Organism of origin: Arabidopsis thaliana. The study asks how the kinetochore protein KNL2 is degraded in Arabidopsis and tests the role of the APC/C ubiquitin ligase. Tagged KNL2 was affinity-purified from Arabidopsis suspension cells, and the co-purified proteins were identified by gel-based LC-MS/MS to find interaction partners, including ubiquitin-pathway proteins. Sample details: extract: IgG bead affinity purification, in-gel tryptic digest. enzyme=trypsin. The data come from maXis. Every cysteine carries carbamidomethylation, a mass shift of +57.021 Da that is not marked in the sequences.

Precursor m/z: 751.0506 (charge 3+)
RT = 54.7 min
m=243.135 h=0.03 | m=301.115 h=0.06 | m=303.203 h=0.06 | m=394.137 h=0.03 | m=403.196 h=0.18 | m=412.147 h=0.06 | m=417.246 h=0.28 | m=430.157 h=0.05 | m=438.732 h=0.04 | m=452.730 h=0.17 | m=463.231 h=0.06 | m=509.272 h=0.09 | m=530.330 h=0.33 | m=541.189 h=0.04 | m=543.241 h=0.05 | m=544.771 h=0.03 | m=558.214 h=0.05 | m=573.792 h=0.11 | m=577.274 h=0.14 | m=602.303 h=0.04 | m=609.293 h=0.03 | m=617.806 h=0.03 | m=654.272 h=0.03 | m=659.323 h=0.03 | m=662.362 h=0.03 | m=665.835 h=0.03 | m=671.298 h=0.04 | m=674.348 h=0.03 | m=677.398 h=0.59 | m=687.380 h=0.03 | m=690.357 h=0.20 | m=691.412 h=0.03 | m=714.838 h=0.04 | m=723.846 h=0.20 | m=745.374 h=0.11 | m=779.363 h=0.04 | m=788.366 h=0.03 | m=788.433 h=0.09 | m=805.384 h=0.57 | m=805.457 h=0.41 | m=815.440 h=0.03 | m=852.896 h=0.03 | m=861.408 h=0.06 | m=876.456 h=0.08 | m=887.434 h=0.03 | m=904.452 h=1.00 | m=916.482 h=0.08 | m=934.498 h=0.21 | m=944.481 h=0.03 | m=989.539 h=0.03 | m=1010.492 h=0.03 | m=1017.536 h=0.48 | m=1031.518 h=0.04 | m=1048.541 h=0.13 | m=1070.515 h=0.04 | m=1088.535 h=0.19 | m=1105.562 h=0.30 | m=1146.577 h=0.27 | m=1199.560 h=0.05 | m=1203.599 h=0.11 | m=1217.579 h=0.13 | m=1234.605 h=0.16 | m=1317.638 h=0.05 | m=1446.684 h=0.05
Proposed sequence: IELSSTTQTEINLPFITADAS (prob. 45%)
Precursor neutral mass: 2250.130 Da
Assignments: 934.498: y9, 577.274: y6, 1048.541: y10, 1203.599: b11, 745.374: precursor-NH3^3+, 916.482: y9-H2O, 1317.638: b12, 1031.518: y10-NH3, 243.135: b2